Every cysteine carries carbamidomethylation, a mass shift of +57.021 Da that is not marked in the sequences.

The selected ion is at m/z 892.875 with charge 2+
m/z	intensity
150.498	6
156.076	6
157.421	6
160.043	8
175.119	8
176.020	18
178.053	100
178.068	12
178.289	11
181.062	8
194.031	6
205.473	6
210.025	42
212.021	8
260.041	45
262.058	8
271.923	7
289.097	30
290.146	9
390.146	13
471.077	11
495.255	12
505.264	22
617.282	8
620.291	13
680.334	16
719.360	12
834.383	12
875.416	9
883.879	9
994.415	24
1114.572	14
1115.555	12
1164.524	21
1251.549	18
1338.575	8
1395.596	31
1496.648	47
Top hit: CQTGSSGLCDVDTEQK
Certainty: confident
Modified residues: only the fixed ones
Theoretical neutral mass: 1783.7353 Da
Intensity explained: 41%
Organism: Mus musculus
Measured neutral mass: 1783.735 Da
Stretches of unproven order: C1-Q2, G7-L8, T13-K16
Fragment ions:
b2 289.097
b3 390.146
y4 505.264
y11-H2O++ 617.282
y5 620.291
y6 719.360
y7 834.383
prec-H2O++ 883.879
y8 994.415
y10 1164.524
y11 1251.549
y12 1338.575
y13 1395.596
y14 1496.648

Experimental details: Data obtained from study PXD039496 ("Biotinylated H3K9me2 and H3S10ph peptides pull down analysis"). Organism(s): Mus musculus. Sample details: strain: EGFP-SSC cell line; material: spermatogonial stem cell lysate; time: 48 h differentiation co-culture; extract: biotin-streptavidin peptide pull-down, on-bead digest. Peptides were produced with trypsin as the protease. Acquired on Orbitrap Fusion Lumos. Processing: isotope clusters collapsed and converted to charge 1; other peaks left as measured.